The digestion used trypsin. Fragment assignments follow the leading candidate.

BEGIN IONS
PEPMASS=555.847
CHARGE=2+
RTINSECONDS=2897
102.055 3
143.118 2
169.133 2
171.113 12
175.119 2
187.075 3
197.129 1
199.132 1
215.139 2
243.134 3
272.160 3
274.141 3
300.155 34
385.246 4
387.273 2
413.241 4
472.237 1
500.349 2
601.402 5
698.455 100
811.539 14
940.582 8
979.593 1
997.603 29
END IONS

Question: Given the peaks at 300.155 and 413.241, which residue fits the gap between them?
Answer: The two peaks differ by 113.086; this matches leucine or isoleucine (L/I), residue mass 113.084.

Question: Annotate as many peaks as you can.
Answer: {"102.055": "immonium E", "143.118": "a2", "171.113": "b2", "175.119": "y1", "197.129": "internal-TL-H2O", "215.139": "internal-TL", "243.134": "internal-EL", "272.160": "a3", "300.155": "b3", "385.246": "a4", "387.273": "y3", "413.241": "b4", "601.402": "y5", "698.455": "y6", "811.539": "y7", "940.582": "y8", "979.593": "y9-H2O", "997.603": "y9"}

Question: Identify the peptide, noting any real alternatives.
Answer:
  IGELPTLIVR (confidence 99%)

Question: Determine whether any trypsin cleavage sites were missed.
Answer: It has none.

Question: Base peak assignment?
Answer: m/z 698.455: y6, the last 6 residues (PTLIVR), charge 1+.

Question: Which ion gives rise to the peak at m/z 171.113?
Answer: The ion b2 gives the peak at m/z 171.113; it corresponds to the first 2 residues (IG), charge 1+.